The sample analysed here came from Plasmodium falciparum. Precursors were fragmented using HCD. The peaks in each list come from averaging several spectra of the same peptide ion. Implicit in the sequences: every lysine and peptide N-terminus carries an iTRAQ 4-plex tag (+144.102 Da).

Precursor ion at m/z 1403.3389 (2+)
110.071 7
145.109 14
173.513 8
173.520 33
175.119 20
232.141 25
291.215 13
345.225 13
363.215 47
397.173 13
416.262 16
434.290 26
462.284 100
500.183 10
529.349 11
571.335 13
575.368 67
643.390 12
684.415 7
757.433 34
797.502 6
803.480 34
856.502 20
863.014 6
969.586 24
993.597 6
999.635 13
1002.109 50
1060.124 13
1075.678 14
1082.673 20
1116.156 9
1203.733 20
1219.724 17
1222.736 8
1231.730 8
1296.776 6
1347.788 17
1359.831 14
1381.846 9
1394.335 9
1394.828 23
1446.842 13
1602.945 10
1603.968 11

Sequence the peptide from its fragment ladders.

A neutral mass of 2804.663 Da follows from the precursor at m/z 1403.3389 with charge 2+.

The y-ion series, read from the C-terminus, with a start of 19.018 (water plus a proton):
y1 175.119: +156.101 = R
y2 232.141: +57.022 = G
y3 345.225: +113.084 = L/I
y4 416.262: +71.037 = A
y5 529.349: +113.087 = L/I
y6 643.390: +114.041 = N
y7 757.433: +114.043 = N
y8 856.502: +99.069 = V
y9 969.586: +113.084 = L/I
y10 1082.673: +113.087 = L/I
y11 1219.724: +137.051 = H
y12 1347.788: +128.064 = Q
y 1602.945: +255.157 = perhaps R + V (order unknown)
Remaining mass between the last y ion and MH+: 1202.73 = an unresolved gap

b-ion ladder, read starting at the N-terminus, from a single proton (1.007):
b2 363.215: +362.208 = perhaps A + F, after taking off the terminal +144.10 (order unknown)
b3 462.284: +99.069 = V
b4 575.368: +113.084 = L/I
b6 803.480: +228.112 = perhaps D + L/I, or E + V, or M + P (order unknown)
b7 1075.678: +272.198 = K(+144.10)
b8 1203.733: +128.055 = Q
b 1359.831: +156.098 = perhaps R, or G + V (order unknown)

Given the precursor mass, the b ion at 1359.831 and the y ion at 1347.788 break bonds that are 99.06 apart: V

Sequence with mass gaps: <gap 362.208>VL<gap 228.112>KQ<gap 156.098>VQHLLVNNLALGR. L stands for leucine or isoleucine, which have the same mass.

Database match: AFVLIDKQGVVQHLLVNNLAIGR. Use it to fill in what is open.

- (itraq4)-AF: calculated 362.208, observed 362.208
- ID: calculated 228.111, observed 228.112
- GV: calculated 156.090, observed 156.098
The peptide's calculated mass is 2804.663 Da.

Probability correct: 0.99
Peak labels:
175.119: y1
232.141: y2
345.225: y3
416.262: y4
529.349: y5
643.390: y6
757.433: y7
856.502: y8
969.586: y9
1082.673: y10
1219.724: y11
1347.788: y12
1602.945: y15
1002.109: y17^2
1116.156: y19^2
363.215: b2
462.284: b3
575.368: b4
803.480: b6
1075.678: b7
1203.733: b8
1359.831: b10
993.597: y17-17^2
434.290: a3
1394.335: parent-18^2
1394.828: parent-17^2
110.071: imm H
145.109: intact tag
1603.968: y15 iso1